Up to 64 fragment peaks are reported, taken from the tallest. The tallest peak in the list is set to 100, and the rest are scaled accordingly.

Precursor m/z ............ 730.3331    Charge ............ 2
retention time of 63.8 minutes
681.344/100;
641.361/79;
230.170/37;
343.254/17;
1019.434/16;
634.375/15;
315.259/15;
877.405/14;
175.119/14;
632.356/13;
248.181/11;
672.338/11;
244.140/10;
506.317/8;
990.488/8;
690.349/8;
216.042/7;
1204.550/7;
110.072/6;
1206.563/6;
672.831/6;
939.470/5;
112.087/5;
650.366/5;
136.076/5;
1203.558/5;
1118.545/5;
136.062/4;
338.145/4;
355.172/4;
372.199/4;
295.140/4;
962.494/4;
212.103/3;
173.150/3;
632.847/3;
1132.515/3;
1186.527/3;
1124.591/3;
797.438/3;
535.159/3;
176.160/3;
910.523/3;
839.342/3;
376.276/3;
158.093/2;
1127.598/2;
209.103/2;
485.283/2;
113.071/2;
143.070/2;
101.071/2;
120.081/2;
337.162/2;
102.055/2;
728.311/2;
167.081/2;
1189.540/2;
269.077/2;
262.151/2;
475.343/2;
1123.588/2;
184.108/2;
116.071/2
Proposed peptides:
- [+229.1629]-IYQY[+79.9663]IQS[+79.9663]R (99%)
PTMs: a TMT 6/10/11-plex tag on the N-terminus, phosphorylation on Y4 and phosphorylation on S7
Molecular formula: C57[13C]4H97N14[15N]O22P2
Calculated mass: 1458.6512 Da
Intensity explained: 55%
Observed mass: 1458.652 Da
Order not fixed by the main ion series: none
Peak annotations:
681.344/100 = p-98^2;
641.361/79 = unknown;
230.170/37 = intact tag;
343.254/17 = b(1);
1019.434/16 = y(7)-98;
634.375/15 = b(3);
315.259/15 = a(1);
877.405/14 = b(4);
175.119/14 = y(1);
632.356/13 = unknown;
248.181/11 = unknown;
672.338/11 = unknown;
244.140/10 = y(2)-98;
506.317/8 = b(2);
990.488/8 = b(5);
690.349/8 = unknown;
216.042/7 = imm. Y(ph);
1204.550/7 = unknown;
110.072/6 = unknown;
1206.563/6 = unknown;
672.831/6 = unknown;
939.470/5 = unknown;
112.087/5 = imm. R-17;
650.366/5 = unknown;
136.076/5 = imm. Y;
1203.558/5 = unknown;
1118.545/5 = b(6);
136.062/4 = unknown;
338.145/4 = unknown;
355.172/4 = unknown;
372.199/4 = y(3)-98;
295.140/4 = unknown;
962.494/4 = a(5);
212.103/3 = unknown;
173.150/3 = unknown;
632.847/3 = unknown;
1132.515/3 = unknown;
1186.527/3 = unknown;
1124.591/3 = unknown;
797.438/3 = unknown;
535.159/3 = int. YQY[+79.9663];
176.160/3 = unknown;
910.523/3 = unknown;
839.342/3 = unknown;
376.276/3 = unknown;
158.093/2 = y(1)-17;
1127.598/2 = unknown;
209.103/2 = unknown;
485.283/2 = y(4)-98;
113.071/2 = unknown;
143.070/2 = unknown;
101.071/2 = imm. Q;
120.081/2 = unknown;
337.162/2 = unknown;
102.055/2 = unknown;
728.311/2 = y(5)-98;
167.081/2 = unknown;
1189.540/2 = unknown;
269.077/2 = unknown;
262.151/2 = unknown;
475.343/2 = unknown;
1123.588/2 = unknown;
184.108/2 = unknown;
116.071/2 = unknown

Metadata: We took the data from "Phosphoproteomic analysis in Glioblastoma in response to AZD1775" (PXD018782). Sample source (organism): Homo sapiens. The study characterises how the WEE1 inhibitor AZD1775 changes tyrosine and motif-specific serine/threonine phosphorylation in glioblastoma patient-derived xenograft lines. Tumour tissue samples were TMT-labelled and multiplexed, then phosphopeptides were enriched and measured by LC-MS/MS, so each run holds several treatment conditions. Recorded for this sample: strain: patient-derived xenograft line GBM84; material: glioblastoma xenograft tumour tissue; health: glioblastoma; method: TMT10plex labelling. Protein digestion was performed with trypsin. Fragmentation type: HCD.